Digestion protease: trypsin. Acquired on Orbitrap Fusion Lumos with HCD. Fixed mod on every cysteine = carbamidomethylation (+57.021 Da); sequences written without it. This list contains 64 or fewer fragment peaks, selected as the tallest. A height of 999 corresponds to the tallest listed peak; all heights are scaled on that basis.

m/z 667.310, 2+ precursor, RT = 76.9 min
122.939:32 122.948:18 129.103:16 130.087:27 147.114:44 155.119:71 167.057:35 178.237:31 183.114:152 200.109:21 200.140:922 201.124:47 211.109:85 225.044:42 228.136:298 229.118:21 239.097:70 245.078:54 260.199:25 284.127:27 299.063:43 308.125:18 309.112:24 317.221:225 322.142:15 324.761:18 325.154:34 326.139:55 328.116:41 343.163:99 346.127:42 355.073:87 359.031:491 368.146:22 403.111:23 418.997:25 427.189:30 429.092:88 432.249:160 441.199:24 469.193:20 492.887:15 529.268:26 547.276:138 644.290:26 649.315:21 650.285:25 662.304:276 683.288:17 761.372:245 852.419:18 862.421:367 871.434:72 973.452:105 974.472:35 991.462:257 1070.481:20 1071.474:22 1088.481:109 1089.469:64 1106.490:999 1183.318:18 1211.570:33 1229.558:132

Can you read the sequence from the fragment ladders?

The precursor, m/z 667.310 with charge state 2+, has neutral mass 1332.605 Da.

Reading the y ions from the C-terminus, with water plus a proton (19.018) as the start:
y1 147.114: +128.096 = K
y2 260.199: +113.085 = L/I
y3 317.221: +57.022 = G
y4 432.249: +115.028 = D
y5 547.276: +115.027 = D
y6 662.304: +115.028 = D
y7 761.372: +99.068 = V
y8 862.421: +101.049 = T
y9 991.462: +129.041 = E
y10 1106.490: +115.028 = D
Between the last y ion and the whole peptide (MH+): 227.12 = possibly A + R, or L/I + N, or Q + V

In the b series, reading runs from the N-terminus and begins at a proton (1.007):
b2 228.136: +227.129 = possibly A + R, or L/I + N, or Q + V
b3 343.163: +115.027 = D

The steps fix {227.129}DETVDDDGLK, where a mass stands for residues that they leave open. L = Leu or Ile.

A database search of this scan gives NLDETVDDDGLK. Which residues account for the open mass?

227.129 Da is NL, whose residues add up to 227.127.
Total: 1332.605 Da calculated, 1332.605 Da from the precursor.

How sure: 99%
Fragment matches:
y1-H2O	129.103
y1-NH3	130.087
y1	147.114
int. TV-H2O	183.114
a2	200.140
int. TV	201.124
b2-NH3	211.109
b2	228.136
int. LD	229.118
int. DE	245.078
y2	260.199
y3	317.221
b3-H2O	325.154
b3-NH3	326.139
int. DET-H2O	328.116
b3	343.163
int. DET	346.127
int. DDDG	403.111
y4	432.249
y5-H2O	529.268
y5	547.276
y6-H2O	644.290
y6	662.304
y7	761.372
y8	862.421
y9-H2O	973.452
y9	991.462
y10-H2O	1088.481
y10-NH3	1089.469
y10	1106.490